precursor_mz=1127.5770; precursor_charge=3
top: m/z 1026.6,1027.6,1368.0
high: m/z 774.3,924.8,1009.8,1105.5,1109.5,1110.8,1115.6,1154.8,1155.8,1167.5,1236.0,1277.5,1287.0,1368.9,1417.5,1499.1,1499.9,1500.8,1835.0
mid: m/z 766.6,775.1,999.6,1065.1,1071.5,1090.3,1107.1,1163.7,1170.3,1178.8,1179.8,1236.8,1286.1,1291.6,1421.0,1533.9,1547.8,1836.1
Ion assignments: 774.3 -> y14++; 924.8 -> y17++; 999.6 -> y27+++; 1009.8 -> y19++; 1026.6 -> y9+; 1027.6 -> y9+ isotope; 1065.1 -> y29-H2O+++; 1090.3 -> y30+++; 1109.5 -> y21++; 1154.8 -> y10+; 1163.7 -> b10+; 1167.5 -> y22++; 1236.0 -> y23++; 1286.1 -> y24++; 1291.6 -> y11+; 1368.0 -> y25++; 1417.5 -> y26++; 1421.0 -> b13+; 1499.1 -> y27++; 1533.9 -> b14+; 1835.0 -> b17+; 1836.1 -> b17+ isotope
Plausible peptides:
#1 IGTIYVYTHDSIGLGEDGPTHQPVEQLATIR: good
Modified residues: none; Chemical formula: C150H234N40O49; Theoretical neutral mass: 3379.7048 Da; Precursor mass error: +1.3 ppm; Explained intensity: 60%; Observed mass: 3379.709 Da; Residues the ladder does not order: G2-I4, S11-I12, G15-D17, G18-T20, P23-R31

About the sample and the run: Species in the dataset: Bathymodiolus thermophilus and Bathymodiolus azoricus. Sample conditions: material: gill tissue. Digest: trypsin. Expect fragment mass errors of up to 0.5 m/z.